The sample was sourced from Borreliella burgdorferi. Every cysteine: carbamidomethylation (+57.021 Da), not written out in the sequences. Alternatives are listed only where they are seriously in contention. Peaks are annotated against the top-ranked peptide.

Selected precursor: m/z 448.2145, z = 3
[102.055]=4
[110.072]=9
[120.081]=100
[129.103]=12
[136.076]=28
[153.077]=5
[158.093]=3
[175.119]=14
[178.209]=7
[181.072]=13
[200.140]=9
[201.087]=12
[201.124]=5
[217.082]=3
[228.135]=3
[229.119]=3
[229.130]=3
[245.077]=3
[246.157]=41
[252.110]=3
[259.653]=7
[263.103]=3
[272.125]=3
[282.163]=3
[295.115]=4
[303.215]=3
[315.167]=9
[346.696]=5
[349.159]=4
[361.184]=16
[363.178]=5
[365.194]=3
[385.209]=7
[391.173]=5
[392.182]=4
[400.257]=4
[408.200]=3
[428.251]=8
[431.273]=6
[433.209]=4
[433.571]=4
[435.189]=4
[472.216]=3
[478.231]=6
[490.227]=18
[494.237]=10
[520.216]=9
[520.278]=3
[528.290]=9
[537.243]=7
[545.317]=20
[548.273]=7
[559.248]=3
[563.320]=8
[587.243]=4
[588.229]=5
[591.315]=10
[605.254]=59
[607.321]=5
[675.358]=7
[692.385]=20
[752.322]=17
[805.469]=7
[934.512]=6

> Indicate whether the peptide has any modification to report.
Yes, this peptide has deamidation on N7.

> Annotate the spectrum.
  102.055 immonium E
  120.081 immonium F
  136.076 immonium Y
  175.119 y1
  200.140 b2
  201.124 internal-DI-28
  217.082 internal-N(+0.98)E-28
  229.119 internal-DI
  229.130 y2-17
  245.077 internal-N(+0.98)E
  246.157 y2
  263.103 internal-FN(+0.98)
  315.167 b3
  361.184 y3
  392.182 internal-DIY
  400.257 a4
  428.251 b4
  472.216 y4-18
  490.227 y4
  520.278 internal-KDIY
  563.320 a5
  587.243 y5-18
  588.229 y5-17
  591.315 b5
  605.254 y5
  752.322 y6

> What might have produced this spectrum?
AKDIYFN(+0.98)EDAR
Est. probability: 99%

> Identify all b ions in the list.
b2, b3, b4 and b5.

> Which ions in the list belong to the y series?
y1, y2, y3, y4, y5 and y6.

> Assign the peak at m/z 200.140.
The ion at m/z 200.140 is b2, corresponding to the first 2 residues (AK), charge 1+.

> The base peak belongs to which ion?
You are looking at immonium F at m/z 120.081, which corresponds to the immonium ion of phenylalanine.